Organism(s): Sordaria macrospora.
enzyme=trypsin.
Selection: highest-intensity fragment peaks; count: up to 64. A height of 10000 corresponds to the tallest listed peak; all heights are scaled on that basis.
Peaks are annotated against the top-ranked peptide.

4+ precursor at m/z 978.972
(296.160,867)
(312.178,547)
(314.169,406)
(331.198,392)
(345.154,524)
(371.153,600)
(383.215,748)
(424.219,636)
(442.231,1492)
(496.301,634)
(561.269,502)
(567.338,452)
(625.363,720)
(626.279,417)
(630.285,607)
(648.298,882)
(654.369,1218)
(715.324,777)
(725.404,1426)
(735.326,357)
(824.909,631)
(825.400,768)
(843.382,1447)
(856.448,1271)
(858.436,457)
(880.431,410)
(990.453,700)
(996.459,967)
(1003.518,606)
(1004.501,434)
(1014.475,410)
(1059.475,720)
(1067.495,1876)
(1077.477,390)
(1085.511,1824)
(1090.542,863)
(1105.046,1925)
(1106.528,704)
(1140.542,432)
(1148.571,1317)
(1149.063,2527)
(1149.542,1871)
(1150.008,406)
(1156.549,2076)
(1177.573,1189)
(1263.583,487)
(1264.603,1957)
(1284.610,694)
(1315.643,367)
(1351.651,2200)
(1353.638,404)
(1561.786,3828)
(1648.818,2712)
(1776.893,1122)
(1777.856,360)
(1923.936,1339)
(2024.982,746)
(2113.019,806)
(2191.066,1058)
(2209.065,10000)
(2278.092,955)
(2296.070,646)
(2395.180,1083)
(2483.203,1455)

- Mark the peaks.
  2209.065 [y21], 1561.786 [y15], 1648.818 [y16], 1351.651 [y13], 1156.549 [b12], 1264.603 [y12], 1105.046 [y21²⁺], 1067.495 [b11-H2O], 1085.511 [b11], 442.231 [b4], 725.404 [y7], 1923.936 [y18], 1148.571 [y22²⁺], 856.448 [y8], 654.369 [y6], 1177.573 [y11], 1776.893 [y17], 2395.180 [y23], 2191.066 [y21-H2O], 996.459 [b10-H2O], 2278.092 [y22-H2O], 648.298 [int PSTFQS], 296.160 [b3-H2O], 1090.542 [y10], 383.215 [y3], 2024.982 [y19], 1284.610 [b13], 2296.070 [y22], 424.219 [b4-H2O], 496.301 [y4], 824.909 [y16²⁺], 1003.518 [y9], 371.153 [int PTGD], 312.178 [y2], 561.269 [int PSTFQ], 567.338 [y5], 1004.501 [y19-NH3²⁺], 880.431 [y17-NH3²⁺], 1014.475 [b10], 314.169 [b3]

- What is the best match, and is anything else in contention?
  1. EIAQPTGDTTAAQFSVSPSTFQSPISSSSFMASALAHR - confident

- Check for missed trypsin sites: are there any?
  Count: 0.

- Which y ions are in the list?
  y2, y3, y4, y5, y6, y7, y8, y9, y10, y11, y12, y13, y15, y16, y17, y18, y19, y21, y22 and y23.

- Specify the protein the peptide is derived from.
  2-oxoglutarate reductase (SMACR_04507, A0A8S8ZX46), residues 6 to 43.